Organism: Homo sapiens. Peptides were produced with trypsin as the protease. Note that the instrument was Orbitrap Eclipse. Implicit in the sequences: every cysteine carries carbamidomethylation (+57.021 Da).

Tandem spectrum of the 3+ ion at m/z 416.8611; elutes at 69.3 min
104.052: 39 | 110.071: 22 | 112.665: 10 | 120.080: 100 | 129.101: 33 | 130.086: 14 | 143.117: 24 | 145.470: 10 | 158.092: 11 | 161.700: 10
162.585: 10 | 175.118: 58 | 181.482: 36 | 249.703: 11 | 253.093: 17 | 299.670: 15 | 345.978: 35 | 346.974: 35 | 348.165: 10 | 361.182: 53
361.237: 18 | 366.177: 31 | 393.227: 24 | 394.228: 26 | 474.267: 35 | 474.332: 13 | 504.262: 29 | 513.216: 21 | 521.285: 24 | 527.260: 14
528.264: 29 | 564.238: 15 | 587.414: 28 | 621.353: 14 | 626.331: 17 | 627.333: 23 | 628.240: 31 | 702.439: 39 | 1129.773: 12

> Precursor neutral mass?
That works out to 1247.561 Da: (m/z − 1.00728) × 3.

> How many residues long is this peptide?
Length: 10 residues.

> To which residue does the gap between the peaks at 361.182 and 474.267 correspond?
The gap equals 113.085 and corresponds to leucine or isoleucine (L/I), which has a residue mass of 113.084.

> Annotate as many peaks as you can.
175.118 is y1, 361.182 is y3, 474.267 is y4, 253.093 is b2, 366.177 is b3, 513.216 is b4, 628.240 is b5, 158.092 is y1-17, 348.165 is b3-18, 564.238 is b5-64, 104.052 is Imm-M, 110.071 is Imm-H, 120.080 is Imm-F

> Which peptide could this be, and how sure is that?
{"DHLM(+15.99)DFLADR": "confident, 99%"}

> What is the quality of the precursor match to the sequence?
theoretical_mz=416.8608; error=+0.8 ppm.

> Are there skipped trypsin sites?
Missed cleavages: none.